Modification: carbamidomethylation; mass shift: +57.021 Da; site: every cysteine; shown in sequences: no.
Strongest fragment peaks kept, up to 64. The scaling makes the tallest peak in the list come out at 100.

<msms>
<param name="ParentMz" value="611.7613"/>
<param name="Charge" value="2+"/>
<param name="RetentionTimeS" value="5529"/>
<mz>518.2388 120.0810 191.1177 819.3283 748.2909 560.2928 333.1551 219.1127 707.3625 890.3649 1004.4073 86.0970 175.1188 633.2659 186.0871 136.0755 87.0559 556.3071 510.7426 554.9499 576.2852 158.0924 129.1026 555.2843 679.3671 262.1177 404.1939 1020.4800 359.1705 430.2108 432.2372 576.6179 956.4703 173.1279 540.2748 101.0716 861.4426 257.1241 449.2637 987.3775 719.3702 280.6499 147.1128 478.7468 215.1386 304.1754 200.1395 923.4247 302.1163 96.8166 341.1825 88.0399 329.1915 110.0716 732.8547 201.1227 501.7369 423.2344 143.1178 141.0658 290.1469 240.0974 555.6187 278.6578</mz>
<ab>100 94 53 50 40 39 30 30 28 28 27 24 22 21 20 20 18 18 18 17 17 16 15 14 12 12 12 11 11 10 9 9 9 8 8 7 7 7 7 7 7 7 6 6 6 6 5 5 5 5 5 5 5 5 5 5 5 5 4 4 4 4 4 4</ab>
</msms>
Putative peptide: AFNAADDPMDR
Probability correct: 99%
PTMs: none | Intensity explained: 58% | Bond coverage: 8 of 10 | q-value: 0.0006 | Observed mass: 1221.508 Da | Cleavage: one end was not made by the enzyme | Order taken from the database: A1-F2, P8-M9
Ions assigned: 87.06 = imm(N), 88.04 = imm(D), 120.08 = imm(F), 158.09 = y(1)-NH3, 175.12 = y(1), 186.09 = NA internal, 191.12 = a(2), 219.11 = b(2), 257.12 = NAA internal, 262.12 = FN internal, 290.15 = y(2), 333.16 = b(3), 404.19 = b(4), 518.24 = y(4), 633.27 = y(5), 748.29 = y(6), 819.33 = y(7), 890.36 = y(8), 987.38 = y(9)-NH3, 1004.41 = y(9)

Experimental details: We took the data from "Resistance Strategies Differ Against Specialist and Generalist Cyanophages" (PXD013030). Sample details: organism: Synechococcus; treatment: uninfected. Proteins were proteolysed with trypsin. MS2 spectra: HCD, acquired on Q Exactive.